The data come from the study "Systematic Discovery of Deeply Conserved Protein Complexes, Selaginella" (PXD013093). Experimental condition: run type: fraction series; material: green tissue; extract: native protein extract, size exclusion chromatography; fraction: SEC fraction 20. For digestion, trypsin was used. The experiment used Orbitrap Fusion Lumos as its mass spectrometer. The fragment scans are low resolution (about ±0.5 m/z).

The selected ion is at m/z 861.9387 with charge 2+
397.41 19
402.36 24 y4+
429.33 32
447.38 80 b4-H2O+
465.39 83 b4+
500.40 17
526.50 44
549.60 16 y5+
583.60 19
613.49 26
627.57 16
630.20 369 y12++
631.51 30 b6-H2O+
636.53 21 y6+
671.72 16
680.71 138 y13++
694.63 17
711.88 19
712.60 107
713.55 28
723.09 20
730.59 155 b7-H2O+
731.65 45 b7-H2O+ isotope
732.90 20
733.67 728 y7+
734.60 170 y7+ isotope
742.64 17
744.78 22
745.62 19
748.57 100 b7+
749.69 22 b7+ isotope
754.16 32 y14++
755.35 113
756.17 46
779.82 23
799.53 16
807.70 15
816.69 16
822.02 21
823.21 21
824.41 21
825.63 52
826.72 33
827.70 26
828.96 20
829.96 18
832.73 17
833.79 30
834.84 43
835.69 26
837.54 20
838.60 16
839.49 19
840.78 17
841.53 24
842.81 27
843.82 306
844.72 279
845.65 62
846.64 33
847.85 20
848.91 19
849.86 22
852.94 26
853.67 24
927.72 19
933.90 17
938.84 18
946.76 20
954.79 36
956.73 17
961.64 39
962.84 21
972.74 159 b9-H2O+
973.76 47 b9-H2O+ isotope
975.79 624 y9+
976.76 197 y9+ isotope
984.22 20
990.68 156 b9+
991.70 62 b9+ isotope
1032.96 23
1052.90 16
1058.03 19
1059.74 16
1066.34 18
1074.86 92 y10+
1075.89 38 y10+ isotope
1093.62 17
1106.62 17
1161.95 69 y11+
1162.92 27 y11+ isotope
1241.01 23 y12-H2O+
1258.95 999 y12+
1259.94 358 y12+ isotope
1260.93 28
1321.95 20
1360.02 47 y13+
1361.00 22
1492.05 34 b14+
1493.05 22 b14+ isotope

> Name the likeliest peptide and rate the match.
ESFTPSVIEPSFGIGR
Probability: 99%
Competing matches: none found

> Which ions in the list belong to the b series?
b4, b7, b9 and b14.

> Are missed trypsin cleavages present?
It has none.

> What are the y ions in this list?
y4, y5, y6, y7, y9, y10, y11, y12, y13 and y14.

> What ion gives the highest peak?
The ion at m/z 1258.95 is y12+, corresponding to the last 12 residues (PSVIEPSFGIGR), charge 1+.